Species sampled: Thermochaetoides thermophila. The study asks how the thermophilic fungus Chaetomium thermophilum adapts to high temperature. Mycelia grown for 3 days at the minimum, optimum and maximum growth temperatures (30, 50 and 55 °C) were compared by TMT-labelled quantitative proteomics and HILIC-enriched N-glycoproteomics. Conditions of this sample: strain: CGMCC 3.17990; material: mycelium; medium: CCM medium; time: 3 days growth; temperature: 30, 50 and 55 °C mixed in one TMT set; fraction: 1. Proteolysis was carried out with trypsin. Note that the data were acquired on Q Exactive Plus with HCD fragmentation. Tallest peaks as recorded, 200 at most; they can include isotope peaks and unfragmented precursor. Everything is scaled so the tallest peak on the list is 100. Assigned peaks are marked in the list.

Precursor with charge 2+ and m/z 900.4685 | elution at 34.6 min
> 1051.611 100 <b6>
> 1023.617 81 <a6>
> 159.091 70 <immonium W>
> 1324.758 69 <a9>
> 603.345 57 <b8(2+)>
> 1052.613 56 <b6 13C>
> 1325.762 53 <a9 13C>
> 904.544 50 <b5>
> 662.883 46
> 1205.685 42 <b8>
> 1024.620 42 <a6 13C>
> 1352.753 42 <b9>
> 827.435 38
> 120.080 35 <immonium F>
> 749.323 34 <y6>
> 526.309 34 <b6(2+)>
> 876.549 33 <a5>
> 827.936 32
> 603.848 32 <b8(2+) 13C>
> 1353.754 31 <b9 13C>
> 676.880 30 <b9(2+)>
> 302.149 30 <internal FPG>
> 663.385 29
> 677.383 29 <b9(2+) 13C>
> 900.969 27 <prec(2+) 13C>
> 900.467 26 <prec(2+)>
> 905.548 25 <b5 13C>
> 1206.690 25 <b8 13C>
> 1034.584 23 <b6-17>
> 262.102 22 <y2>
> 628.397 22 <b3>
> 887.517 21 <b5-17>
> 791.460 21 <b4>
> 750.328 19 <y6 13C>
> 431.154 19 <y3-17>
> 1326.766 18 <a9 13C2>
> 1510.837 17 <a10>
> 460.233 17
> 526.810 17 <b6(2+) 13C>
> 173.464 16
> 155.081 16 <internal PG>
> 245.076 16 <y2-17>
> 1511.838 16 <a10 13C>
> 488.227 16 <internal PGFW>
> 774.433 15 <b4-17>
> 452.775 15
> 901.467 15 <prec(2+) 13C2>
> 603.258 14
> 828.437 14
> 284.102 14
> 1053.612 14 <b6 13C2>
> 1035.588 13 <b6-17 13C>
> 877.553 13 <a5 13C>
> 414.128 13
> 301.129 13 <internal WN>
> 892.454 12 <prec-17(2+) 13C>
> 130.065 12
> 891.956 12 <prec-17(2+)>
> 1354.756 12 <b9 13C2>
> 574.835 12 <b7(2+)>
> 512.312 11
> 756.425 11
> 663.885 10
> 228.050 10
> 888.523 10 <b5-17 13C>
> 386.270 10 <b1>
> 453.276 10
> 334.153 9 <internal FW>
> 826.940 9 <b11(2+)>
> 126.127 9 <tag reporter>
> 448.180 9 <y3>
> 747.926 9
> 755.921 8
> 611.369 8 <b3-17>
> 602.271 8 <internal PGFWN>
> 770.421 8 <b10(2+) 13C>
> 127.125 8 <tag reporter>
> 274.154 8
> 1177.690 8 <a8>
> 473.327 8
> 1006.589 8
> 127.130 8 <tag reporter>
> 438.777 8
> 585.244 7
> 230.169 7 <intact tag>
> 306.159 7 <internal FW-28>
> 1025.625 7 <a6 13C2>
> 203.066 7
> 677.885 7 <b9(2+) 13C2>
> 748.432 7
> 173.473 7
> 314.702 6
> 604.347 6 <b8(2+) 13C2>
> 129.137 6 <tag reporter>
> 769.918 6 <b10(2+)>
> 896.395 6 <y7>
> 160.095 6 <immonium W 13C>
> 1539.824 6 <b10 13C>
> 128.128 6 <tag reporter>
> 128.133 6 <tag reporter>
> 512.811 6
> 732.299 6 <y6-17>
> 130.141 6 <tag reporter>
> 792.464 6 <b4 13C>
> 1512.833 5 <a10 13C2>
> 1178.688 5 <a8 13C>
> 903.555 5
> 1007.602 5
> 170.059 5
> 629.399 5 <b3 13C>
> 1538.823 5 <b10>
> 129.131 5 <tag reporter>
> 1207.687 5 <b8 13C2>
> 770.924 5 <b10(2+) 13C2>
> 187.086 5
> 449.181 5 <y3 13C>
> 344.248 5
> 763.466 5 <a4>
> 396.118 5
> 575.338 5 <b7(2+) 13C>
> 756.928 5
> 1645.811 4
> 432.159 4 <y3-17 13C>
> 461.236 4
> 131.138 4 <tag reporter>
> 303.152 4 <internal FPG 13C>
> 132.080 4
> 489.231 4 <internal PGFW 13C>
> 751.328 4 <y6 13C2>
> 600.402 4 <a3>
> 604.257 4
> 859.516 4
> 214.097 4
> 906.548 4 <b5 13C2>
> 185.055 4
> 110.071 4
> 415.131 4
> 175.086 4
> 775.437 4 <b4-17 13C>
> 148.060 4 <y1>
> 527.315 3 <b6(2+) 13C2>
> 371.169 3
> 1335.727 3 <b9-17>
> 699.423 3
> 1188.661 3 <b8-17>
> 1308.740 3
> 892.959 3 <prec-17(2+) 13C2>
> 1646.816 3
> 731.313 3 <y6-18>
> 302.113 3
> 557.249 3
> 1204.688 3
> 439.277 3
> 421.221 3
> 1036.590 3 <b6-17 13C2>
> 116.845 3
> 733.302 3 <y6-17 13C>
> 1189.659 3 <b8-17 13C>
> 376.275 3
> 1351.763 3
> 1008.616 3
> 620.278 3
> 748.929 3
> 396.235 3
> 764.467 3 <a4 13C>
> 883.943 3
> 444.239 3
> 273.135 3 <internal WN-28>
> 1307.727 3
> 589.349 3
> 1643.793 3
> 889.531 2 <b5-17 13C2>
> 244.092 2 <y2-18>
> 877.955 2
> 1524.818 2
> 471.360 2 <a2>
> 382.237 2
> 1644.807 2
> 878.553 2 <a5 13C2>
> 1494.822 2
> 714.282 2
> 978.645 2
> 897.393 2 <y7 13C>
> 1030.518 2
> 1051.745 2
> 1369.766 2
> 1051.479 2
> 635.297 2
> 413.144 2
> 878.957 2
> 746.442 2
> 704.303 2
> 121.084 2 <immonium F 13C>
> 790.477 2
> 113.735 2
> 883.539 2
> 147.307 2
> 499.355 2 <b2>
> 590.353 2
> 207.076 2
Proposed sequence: (+229.16)-RIEYLFPGFWNE (confidence 99%)
Mods: a TMT 6/10/11-plex tag on the N-terminus; Molecular formula: C85[13C]4H123N18[15N]O21; Precursor error: -1.2 ppm